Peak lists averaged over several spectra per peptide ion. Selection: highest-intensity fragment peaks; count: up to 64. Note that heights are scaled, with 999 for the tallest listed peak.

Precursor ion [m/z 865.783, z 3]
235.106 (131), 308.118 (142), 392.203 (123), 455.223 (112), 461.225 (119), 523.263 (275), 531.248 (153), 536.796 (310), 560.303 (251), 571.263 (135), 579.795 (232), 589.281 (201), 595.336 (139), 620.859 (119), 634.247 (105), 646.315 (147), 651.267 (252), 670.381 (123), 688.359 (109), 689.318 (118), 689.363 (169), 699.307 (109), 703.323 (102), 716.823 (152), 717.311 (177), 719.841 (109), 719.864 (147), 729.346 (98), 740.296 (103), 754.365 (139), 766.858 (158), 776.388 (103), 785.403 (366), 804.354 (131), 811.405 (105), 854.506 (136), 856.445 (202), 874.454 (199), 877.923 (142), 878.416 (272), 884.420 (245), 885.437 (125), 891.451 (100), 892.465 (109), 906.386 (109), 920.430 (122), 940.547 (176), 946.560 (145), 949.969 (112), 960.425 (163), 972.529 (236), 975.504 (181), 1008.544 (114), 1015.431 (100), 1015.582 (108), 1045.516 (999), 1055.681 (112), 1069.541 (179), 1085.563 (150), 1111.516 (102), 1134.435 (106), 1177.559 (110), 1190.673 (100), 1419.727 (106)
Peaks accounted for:
* 523.263 = y_9++
* 560.303 = b_5
* 579.795 = y_10++
* 670.381 = y_6
* 688.359 = b_6
* 785.403 = y_7
* 856.445 = b_8-H2O
* 874.454 = b_8
* 975.504 = b_9
* 1045.516 = y_9
* 1177.559 = b_11
Best match: PLSYVQSVTDSLFLPYDLVPDAR
P(correct): 90%
Modifications: none
Elemental formula: C120H183N27O37
Calculated mass: 2594.3268 Da
Matched intensity: 29%
Order not shown by the fragments: P1-V5, S7-V8, D10-S11, L12-F13, P15-Y16, L18-R23

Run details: Sample origin: Zea mays. Fragmentation by CID.